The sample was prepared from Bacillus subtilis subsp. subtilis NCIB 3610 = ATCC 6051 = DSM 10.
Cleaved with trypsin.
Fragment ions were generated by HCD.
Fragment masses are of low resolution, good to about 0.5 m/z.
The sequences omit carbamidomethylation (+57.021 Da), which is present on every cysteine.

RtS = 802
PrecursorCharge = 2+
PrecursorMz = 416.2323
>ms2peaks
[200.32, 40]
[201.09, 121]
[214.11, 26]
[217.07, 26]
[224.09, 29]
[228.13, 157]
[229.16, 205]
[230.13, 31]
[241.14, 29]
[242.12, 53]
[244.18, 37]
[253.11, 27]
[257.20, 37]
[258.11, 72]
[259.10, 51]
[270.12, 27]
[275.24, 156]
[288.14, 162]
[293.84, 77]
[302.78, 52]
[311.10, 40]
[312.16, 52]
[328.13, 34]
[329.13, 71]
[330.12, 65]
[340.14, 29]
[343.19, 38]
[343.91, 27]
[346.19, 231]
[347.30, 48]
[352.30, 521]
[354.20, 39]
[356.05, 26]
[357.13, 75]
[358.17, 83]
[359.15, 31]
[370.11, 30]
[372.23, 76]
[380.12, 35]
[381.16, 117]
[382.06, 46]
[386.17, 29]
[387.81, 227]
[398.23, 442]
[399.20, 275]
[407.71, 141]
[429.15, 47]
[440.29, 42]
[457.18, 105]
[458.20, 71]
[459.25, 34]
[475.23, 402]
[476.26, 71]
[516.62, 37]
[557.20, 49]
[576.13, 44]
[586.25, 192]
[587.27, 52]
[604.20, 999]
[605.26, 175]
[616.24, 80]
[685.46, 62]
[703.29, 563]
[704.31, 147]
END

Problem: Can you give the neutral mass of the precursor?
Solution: 830.450 Da, from (m/z − 1.00728) × 2.

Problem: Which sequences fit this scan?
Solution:
  GAVEEAKK 0.99

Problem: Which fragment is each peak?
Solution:
228.13: b3
229.16: y4-H2O 2+
258.11: y2-NH3
275.24: y2
346.19: y3
352.30: y6 2+
357.13: b4
387.81: y7 2+
457.18: y4-H2O
475.23: y4
476.26: y4 isotope
557.20: b6
586.25: y5-H2O
604.20: y5
605.26: y5 isotope
703.29: y6
704.31: y6 isotope

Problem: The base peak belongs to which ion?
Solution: The signal at m/z 604.20 corresponds to y5, namely the last 5 residues (EEAKK), charge 1+.